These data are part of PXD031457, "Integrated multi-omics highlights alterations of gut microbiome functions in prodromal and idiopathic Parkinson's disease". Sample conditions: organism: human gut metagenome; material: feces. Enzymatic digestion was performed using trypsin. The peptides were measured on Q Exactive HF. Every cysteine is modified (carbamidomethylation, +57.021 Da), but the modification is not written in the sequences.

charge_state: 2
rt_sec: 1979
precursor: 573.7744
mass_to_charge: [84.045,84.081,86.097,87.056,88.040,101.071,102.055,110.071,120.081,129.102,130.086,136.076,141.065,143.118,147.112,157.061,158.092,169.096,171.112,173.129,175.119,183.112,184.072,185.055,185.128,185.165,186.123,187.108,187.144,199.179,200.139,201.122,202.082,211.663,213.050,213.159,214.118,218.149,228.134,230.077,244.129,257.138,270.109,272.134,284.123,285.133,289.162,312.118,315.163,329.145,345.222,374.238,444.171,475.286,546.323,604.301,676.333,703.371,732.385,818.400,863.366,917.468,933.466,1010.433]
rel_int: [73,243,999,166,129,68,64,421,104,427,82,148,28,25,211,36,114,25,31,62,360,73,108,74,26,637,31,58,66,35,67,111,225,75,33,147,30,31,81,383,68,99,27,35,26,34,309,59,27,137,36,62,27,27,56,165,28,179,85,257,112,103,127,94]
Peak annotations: 175.12: y(1) +R, 289.16: y(2) +N, 604.30: y(5) +TVD, 703.37: y(6) +V, 818.40: y(7) +D, 917.47: y(8) +V, 230.08: b(2) +ND, 329.15: b(3) +V, 444.17: b(4) +D, 158.09: y(1)-NH3, 272.13: y(2)-NH3, 213.05: b(2)-NH3, 312.12: b(3)-NH3, 87.06: a(1), 202.08: a(2), 88.04: D immonium
Rank 1: NDVDVTVDNR (almost certain)
Elemental formula: C45H75N15O20 | Precursor error: +2.6 ppm | Bond coverage: 6 of 9 | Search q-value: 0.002 | Stretches of unproven order: N1-D2, T6-D8